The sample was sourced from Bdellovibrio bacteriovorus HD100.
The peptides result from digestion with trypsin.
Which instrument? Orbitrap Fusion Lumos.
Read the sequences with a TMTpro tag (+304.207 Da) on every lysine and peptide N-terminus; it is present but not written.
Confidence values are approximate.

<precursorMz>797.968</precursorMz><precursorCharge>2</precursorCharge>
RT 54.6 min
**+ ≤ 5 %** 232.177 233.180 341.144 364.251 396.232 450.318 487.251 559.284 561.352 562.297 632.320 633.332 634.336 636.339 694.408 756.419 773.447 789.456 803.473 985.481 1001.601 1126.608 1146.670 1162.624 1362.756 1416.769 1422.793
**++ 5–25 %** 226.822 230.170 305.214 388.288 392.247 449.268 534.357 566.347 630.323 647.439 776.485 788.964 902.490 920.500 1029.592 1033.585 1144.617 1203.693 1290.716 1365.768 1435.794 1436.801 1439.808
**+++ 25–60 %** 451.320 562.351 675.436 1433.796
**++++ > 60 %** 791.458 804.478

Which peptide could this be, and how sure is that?
SGLIEPQDK
Match probability: 99%

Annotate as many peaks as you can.
tag ion (305.21) | int(PQD) (341.14) | a1 (364.25) | b1 (392.25) | y4^2 (396.23) | b2 (449.27) | y1 (451.32) | a3 (534.36) | b3 (562.35) | y2 (566.35) | a4 (647.44) | b4 (675.44) | y3 (694.41) | y4-H2O (773.45) | a5 (776.49) | prec-H2O^2 (788.96) | prec-NH3^2 (789.46) | y4 (791.46) | b5 (804.48) | y5-H2O (902.49) | y5 (920.50) | a7 (1001.60) | b7 (1029.59) | y6 (1033.59) | b8-H2O (1126.61) | b8 (1144.62) | y7 (1146.67) | y8 (1203.69)

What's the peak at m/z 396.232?
m/z 396.232 is assigned as y4^2, that is, the last 4 residues (PQDK), charge 2+.

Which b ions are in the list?
b1, b2, b3, b4, b5, b7 and b8.

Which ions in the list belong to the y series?
y1, y2, y3, y4, y5, y6, y7 and y8.